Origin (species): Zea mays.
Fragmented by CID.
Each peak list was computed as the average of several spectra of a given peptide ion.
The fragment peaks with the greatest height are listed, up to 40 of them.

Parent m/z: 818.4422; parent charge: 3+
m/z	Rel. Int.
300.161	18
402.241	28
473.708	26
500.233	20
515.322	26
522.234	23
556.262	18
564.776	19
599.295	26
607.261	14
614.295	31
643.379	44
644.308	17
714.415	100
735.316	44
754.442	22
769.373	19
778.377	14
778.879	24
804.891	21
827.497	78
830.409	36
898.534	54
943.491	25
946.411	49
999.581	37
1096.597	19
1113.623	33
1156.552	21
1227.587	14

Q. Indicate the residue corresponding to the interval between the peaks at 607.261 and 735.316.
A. It works out to 128.055, which fits glutamine (Q) (residue mass 128.059).

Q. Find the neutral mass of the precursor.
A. 2452.305 Da, from (m/z − 1.00728) × 3.

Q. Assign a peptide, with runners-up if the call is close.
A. {"WLFC(cam)QPNPIALNTALAQLGVAR": "99%"}

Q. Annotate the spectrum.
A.
- y7, 714.42
- y8, 827.50
- y9, 898.53
- b7, 946.41
- b5, 735.32
- y6, 643.38
- y10, 999.58
- y11, 1113.62
- y4, 402.24
- y5, 515.32
- y15^2, 754.44
- b9, 1156.55
- y11-17, 1096.60
- b4, 607.26
- b10, 1227.59